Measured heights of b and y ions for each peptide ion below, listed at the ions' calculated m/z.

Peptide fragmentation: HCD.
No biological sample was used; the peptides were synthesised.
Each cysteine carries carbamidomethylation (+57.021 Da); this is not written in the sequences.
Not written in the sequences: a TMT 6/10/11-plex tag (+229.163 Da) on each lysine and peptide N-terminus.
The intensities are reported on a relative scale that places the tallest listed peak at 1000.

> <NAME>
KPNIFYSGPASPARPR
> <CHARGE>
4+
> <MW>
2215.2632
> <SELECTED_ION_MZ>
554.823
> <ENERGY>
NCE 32
MZ,Height,assignment
175.119,70,y1
272.172,90,y2
294.218,570,b1^2+
298.685,250,y5^2+
342.201,100,y6^2+
342.744,20,b2^2+
399.766,160,b3^2+
426.246,140,y8^2+
454.757,120,y9^2+
456.308,320,b4^2+
498.273,190,y10^2+
529.842,490,b5^2+
543.955,100,y15^3+
579.804,280,y11^2+
587.428,190,b1
596.363,280,y5
611.373,240,b6^2+
649.040,90,b14^3+
653.339,360,y12^2+
654.889,190,b7^2+
681.391,130,b15^3+
683.395,1000,y6
709.881,120,y13^2+
754.432,70,y7
766.902,70,y14^2+
767.445,190,b10^2+
810.961,90,b11^2+
815.428,530,y15^2+
851.485,30,y8
895.006,10,b13^2+
908.506,20,y9
911.608,10,b4
995.538,20,y10
1058.676,10,b5
END

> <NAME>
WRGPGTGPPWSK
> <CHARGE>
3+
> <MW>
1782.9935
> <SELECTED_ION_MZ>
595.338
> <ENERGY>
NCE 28
MZ,Height,assignment
286.679,120,b2^2+
315.190,170,b3^2+
373.724,140,y4^2+
376.276,220,y1
392.227,60,b5^2+
422.250,970,y5^2+
442.751,120,b6^2+
450.761,140,y6^2+
463.308,490,y2
471.261,610,b7^2+
519.788,1000,b8^2+
568.314,290,b9^2+
578.322,70,y9^2+
606.832,110,y10^2+
649.387,390,y3
661.354,240,b10^2+
684.883,70,y11^2+
704.870,110,b11^2+
746.440,840,y4
843.493,160,y5
900.514,60,y6
941.515,200,b7
END

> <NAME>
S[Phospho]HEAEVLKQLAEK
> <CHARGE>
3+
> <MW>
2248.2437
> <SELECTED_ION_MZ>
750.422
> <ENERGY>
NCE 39
MZ,Height,assignment
332.139,10,b3^2+
367.657,30,b4^2+
376.276,1000,y1
397.169,540,b1
432.179,110,b5^2+
481.713,20,b6^2+
505.318,460,y2
534.227,10,b2
576.355,820,y3
587.882,380,y6^2+
644.424,380,y7^2+
663.270,100,b3
689.440,520,y4
693.958,450,y8^2+
716.884,120,b8^2+
734.307,40,b4
758.479,190,y9^2+
780.913,70,b9^2+
793.998,470,y10^2+
817.498,350,y5
837.455,50,b10^2+
858.519,270,y11^2+
863.350,30,b5
872.974,20,b11^2+
927.048,310,y12^2+
937.495,10,b12^2+
1174.756,90,y6
1287.840,50,y7
END

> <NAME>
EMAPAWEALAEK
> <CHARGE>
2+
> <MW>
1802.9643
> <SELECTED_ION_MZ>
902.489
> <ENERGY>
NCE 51
MZ,Height,assignment
359.213,1000,b1
376.276,100,y1
490.253,450,b2
505.318,40,y2
561.290,240,b3
576.355,40,y3
658.343,50,b4
689.440,10,y4
729.380,70,b5
760.477,10,y5
915.460,10,b6
1044.502,10,b7
END

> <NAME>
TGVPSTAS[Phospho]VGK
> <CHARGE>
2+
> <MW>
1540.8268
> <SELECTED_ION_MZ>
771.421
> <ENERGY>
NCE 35
MZ,Height,assignment
331.218,160,b1
376.276,180,y1
388.239,510,b2
433.297,240,y2
487.308,1000,b3
532.366,140,y3
584.361,20,b4
671.393,50,b5
843.477,60,b7
1055.534,30,y8
END

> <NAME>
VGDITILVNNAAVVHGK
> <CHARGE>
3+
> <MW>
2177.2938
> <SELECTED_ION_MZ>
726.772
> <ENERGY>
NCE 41
MZ,Height,assignment
285.682,450,y3^2+
329.239,30,b1
335.216,30,y4^2+
376.276,240,y1
433.297,1000,y2
501.287,350,b3
570.356,760,y3
614.371,190,b4
669.424,370,y4
715.419,710,b5
768.493,170,y5
828.503,920,b6
839.530,120,y6
910.567,40,y7
941.587,560,b7
1024.610,30,y8
1040.655,170,b8
1138.653,30,y9
1154.698,30,b9
1410.815,30,b12
END

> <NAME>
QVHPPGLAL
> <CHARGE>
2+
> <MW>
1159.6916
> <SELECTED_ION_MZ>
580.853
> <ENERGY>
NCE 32
MZ,Height,assignment
132.102,10,y1
203.139,20,y2
346.208,70,b4^2+
358.229,90,b1
423.245,200,b6^2+
457.297,240,b2
470.297,110,y5
479.787,430,b7^2+
515.306,400,b8^2+
567.350,940,y6
594.356,1000,b3
691.409,30,b4
704.409,10,y7
END

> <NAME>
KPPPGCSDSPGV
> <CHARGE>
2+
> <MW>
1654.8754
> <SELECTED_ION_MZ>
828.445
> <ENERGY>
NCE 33
MZ,Height,assignment
175.108,20,y2
272.160,540,y3
359.193,80,y4
548.323,40,b6^2+
587.428,1000,b1
591.839,40,b7^2+
649.352,680,b8^2+
684.481,50,b2
692.868,470,b9^2+
741.395,30,b10^2+
769.906,110,b11^2+
875.356,60,y9
935.608,20,b5
972.409,90,y10
1069.462,370,y11
1095.639,20,b6
1297.698,80,b8
1384.729,140,b9
END

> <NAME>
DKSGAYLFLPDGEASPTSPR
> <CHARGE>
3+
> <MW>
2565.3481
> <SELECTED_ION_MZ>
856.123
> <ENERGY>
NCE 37
MZ,Height,assignment
175.119,20,y1
272.172,60,y2
345.197,40,b1
351.731,10,b2^2+
359.204,30,y3
395.247,20,b3^2+
423.758,50,b4^2+
459.276,290,b5^2+
540.808,990,b6^2+
597.350,1000,b7^2+
644.336,80,y6
670.884,470,b8^2+
715.373,130,y7
727.426,80,b9^2+
789.487,10,b3
844.416,20,y8
846.509,10,b4
901.437,270,y9
917.546,60,b5
1016.464,80,y10
1080.609,60,b6
1113.517,390,y11
1193.693,70,b7
1226.601,50,y12
1340.761,40,b8
1373.670,30,y13
1453.846,10,b9
END